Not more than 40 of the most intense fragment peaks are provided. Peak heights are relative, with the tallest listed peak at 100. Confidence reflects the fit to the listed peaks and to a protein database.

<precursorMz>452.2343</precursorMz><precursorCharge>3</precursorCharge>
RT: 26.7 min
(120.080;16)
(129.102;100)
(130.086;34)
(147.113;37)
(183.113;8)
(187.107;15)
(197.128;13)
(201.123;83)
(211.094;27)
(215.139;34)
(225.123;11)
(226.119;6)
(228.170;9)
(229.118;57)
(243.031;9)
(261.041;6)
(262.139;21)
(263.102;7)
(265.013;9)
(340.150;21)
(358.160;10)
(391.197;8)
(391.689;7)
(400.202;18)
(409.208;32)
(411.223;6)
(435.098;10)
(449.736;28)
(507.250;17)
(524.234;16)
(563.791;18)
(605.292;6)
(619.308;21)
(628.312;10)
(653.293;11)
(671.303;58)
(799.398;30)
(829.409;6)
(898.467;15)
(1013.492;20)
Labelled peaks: y1 147.11 | y2 262.14 | y3 409.21 | y4 524.23 | y5 671.30 | y6 799.40 | y6^2+ 400.20 | y7 898.47 | y7^2+ 449.74 | y8 1013.49 | y8^2+ 507.25 | y9^2+ 563.79 | y10^2+ 628.31 | b2 229.12 | y1-H2O 129.10 | y1-NH3 130.09 | y3-H2O 391.20 | y5-H2O 653.29 | y6-NH3^2+ 391.69 | y10-H2O^2+ 619.31 | a2 201.12 | internal VK 228.17 | internal FD 263.10 | internal ELD-H2O 340.15 | internal ELD 358.16 | immonium F 120.08
Putative IDs:
1) VELDVKFDFDK: confident, 99%
Precursor error: -0.4 ppm
Bonds covered: 10 of 10

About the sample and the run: Proteolysis was carried out with trypsin. Data were collected on Orbitrap Astral.